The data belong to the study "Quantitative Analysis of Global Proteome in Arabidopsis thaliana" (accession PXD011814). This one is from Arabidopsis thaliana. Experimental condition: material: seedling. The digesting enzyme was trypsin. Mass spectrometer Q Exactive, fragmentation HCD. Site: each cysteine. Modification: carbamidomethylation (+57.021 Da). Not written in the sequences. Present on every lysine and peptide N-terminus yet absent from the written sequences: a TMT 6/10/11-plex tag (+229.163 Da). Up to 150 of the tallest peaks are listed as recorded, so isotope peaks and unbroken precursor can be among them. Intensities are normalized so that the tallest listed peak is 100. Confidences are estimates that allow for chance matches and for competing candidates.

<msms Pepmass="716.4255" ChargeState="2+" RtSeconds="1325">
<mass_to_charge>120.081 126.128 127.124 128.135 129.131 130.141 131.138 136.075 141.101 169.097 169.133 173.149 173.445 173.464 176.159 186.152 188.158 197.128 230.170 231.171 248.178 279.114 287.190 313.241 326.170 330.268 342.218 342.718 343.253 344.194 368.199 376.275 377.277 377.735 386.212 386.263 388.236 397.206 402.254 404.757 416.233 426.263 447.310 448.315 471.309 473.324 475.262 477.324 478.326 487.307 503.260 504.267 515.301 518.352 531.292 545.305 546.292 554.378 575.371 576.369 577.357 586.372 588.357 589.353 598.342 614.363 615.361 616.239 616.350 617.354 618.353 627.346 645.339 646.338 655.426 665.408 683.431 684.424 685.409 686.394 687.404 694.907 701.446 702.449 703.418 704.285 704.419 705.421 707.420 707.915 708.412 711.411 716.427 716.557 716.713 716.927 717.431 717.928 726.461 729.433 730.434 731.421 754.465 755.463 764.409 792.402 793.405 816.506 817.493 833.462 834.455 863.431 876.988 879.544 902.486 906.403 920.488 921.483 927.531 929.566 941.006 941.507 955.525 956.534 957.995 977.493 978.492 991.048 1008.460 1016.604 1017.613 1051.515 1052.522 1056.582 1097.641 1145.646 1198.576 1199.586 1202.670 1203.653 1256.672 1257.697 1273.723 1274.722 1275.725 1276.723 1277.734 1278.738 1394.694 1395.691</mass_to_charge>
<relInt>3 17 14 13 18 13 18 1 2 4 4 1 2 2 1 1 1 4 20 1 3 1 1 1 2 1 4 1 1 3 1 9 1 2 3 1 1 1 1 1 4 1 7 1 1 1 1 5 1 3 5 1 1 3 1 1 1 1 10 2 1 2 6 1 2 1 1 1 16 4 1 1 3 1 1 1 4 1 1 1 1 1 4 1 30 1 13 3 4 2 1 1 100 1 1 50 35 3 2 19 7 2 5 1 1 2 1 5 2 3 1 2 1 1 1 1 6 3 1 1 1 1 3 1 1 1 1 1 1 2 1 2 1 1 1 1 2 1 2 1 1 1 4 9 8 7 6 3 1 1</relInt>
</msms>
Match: GESIIPETK [0.99]
Modifications: only the fixed ones | Mass error: -1.5 ppm | Explained intensity: 69% | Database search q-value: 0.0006 | Neutral mass: 1430.836 Da | Order not fixed by the main ion series: P6-E7
Fragment annotation:
  126.13 tag reporter
  127.12 tag reporter
  128.14 tag reporter
  129.13 tag reporter
  130.14 tag reporter
  131.14 tag reporter
  230.17 intact tag
  231.17 intact tag 13C
  287.19 b1
  376.28 y1
  377.28 y1 13C
  388.24 a2
  416.23 b2
  475.26 a3
  477.32 y2
  478.33 y2 13C
  503.26 b3
  504.27 b3 13C
  588.36 y3-H2O
  598.34 b4-H2O
  616.35 b4
  617.35 b4 13C
  618.35 b4 13C2
  685.41 y4-H2O
  686.39 y4-NH3
  687.40 y4-NH3 13C
  703.42 y4
  704.42 y4 13C
  705.42 y4 13C2
  707.42 p-H2O++
  707.92 p-H2O++ 13C
  708.41 p-H2O++ 13C2
  711.41 b5-H2O
  716.43 p++
  716.93 p++ 13C
  717.43 p++ 13C2
  717.93 p++ 13C3
  729.43 b5
  730.43 b5 13C
  816.51 y5
  927.53 a7
  955.53 b7
  956.53 b7 13C
  1016.60 y7
  1017.61 y7 13C
  1056.58 b8
  1145.65 y8
Likely also present: TAENFANYTGDQGYPGGR, charge 3, m/z 716.34; its peaks: y4 386.21, b2 402.25, b3 531.29, b4 645.34, b5 792.40, y9 906.40, b7 977.49